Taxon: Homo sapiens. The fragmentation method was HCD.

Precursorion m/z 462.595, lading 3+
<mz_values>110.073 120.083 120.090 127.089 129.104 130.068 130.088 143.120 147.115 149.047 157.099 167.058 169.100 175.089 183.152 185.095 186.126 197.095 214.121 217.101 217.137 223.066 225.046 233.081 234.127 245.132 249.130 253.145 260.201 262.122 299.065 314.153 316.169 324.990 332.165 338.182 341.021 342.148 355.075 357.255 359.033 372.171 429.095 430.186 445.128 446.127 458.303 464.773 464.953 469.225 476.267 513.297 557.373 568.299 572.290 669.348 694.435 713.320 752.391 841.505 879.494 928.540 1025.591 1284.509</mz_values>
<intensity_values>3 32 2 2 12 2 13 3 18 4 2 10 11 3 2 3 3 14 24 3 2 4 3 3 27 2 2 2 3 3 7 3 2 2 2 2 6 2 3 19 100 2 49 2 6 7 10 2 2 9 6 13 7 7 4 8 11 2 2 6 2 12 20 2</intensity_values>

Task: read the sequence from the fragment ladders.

The precursor m/z of 462.595 at charge 3+ translates to a neutral mass of 1384.763 Da.

Series: y; read from: C-terminus; start: water plus a proton (19.018):
y1 147.115: +128.097 = K
y2 260.201: +113.086 = L/I
y3 357.255: +97.054 = P
y4 458.303: +101.048 = T
y5 557.373: +99.070 = V
y6 694.435: +137.062 = H
y7 841.505: +147.070 = F
y8 928.540: +87.035 = S
y9 1025.591: +97.051 = P
From the last y ion to the whole peptide (MH+): 360.18 = an unread stretch

Putting the steps together: <gap 360.18>PSFHVTPLK. This is not a full sequence. Mass does not tell L from I, so L stands for either.

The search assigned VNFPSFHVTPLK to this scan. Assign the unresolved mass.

Gap 360.18 -> VNF (360.180)
Whole peptide: calculated 1384.750 Da, measured 1384.763.

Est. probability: 99%
Peak annotations: 110.073 = imm H | 120.083 = imm F | 129.104 = y1-H2O | 130.088 = y1-NH3 | 147.115 = y1 | 186.126 = a2 | 197.095 = b2-NH3 | 214.121 = b2 | 260.201 = y2 | 314.153 = internal FPS-H2O | 332.165 = internal FPS | 357.255 = y3 | 372.171 = internal SFH | 458.303 = y4 | 464.773 = y8++ | 469.225 = internal PSFH | 513.297 = y9++ | 557.373 = y5 | 568.299 = internal PSFHV | 669.348 = internal PSFHVT | 694.435 = y6 | 841.505 = y7 | 928.540 = y8 | 1025.591 = y9